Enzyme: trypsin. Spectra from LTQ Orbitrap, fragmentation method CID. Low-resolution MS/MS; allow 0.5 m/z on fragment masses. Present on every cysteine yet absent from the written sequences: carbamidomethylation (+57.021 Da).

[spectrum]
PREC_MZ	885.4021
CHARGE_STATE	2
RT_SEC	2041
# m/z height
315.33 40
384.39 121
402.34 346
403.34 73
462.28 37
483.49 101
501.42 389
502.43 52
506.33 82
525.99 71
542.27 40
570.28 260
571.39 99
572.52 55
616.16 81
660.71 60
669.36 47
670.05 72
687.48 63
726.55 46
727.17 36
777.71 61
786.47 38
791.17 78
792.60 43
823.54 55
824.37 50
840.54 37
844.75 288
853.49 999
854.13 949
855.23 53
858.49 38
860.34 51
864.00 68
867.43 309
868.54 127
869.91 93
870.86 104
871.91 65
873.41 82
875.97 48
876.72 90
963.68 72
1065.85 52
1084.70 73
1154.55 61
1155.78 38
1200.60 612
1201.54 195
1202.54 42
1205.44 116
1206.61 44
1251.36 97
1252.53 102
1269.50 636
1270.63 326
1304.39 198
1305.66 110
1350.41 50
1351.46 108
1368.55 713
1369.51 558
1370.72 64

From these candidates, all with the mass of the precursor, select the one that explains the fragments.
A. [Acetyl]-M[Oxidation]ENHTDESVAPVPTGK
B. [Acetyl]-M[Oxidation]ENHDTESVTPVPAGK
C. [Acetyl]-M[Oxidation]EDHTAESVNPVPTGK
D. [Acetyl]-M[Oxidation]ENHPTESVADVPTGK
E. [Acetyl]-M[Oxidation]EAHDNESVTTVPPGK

D. Matching the b and y ions to the spectrum gives 12 for A, 10 for B, 8 for C, 15 for D and 2 for E.

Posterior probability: 0.99
Labelled peaks:
mz,ion
384.39,y4-H2O
402.34,y4
403.34,y4 13C
501.42,y5
502.43,y5 13C
542.27,a4
570.28,b4
571.39,b4 13C
616.16,y6
687.48,y7
726.55,y14++
786.47,y8
791.17,y15++
873.41,y9
876.72,parent-H2O++
1154.55,b10
1200.60,y12
1201.54,y12 13C
1251.36,b11-H2O
1252.53,b11-NH3
1269.50,b11
1270.63,b11 13C
1351.46,b12-NH3
1368.55,b12
1369.51,b12 13C